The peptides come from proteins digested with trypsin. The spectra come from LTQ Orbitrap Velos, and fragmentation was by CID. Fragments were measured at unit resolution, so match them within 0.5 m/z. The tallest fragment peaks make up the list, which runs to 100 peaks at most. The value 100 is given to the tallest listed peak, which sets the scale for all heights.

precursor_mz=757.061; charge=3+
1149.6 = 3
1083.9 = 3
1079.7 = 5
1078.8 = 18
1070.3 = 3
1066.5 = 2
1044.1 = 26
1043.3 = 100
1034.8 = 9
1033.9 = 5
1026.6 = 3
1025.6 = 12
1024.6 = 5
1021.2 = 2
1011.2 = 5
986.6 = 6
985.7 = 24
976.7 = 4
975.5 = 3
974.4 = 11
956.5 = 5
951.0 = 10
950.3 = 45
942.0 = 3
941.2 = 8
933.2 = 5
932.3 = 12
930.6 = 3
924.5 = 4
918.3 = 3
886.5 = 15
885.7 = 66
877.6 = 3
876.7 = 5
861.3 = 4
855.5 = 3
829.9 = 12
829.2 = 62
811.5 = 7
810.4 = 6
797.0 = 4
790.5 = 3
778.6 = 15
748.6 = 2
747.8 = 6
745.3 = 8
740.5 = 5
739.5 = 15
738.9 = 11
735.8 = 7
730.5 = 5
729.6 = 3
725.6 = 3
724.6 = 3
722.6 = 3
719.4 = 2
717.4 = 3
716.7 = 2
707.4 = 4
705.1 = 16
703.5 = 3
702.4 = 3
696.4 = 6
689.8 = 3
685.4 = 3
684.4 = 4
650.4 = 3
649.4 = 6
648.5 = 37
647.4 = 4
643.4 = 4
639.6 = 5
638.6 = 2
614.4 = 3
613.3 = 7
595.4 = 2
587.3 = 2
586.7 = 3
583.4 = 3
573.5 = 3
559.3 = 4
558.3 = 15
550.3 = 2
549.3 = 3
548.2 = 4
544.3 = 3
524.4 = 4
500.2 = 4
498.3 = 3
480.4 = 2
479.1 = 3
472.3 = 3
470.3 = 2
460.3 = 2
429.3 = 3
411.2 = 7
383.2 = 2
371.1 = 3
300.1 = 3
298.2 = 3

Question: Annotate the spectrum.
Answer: 558.3 y5; 855.5 y8; 648.5 y12++; 705.1 y13++; 778.6 y14++; 829.2 y15++; 885.7 y16++; 950.3 y17++; 985.7 y18++; 1043.3 y19++; 1078.8 y20++; 300.1 b3; 371.1 b4; 500.2 b5; 613.3 b6; 861.3 b8; 974.4 b9; 559.3 y5 isotope; 614.4 b6 isotope; 975.5 b9 isotope

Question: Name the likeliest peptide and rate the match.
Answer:
1. LADAELTM[+15.9949]IPQNTTPVPADKK (confidence 0.99)

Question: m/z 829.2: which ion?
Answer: At m/z 829.2 the ion is y15++, which denotes the last 15 residues (TMIPQNTTPVPADKK), charge 2+.

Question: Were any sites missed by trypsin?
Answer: 1, namely after K20.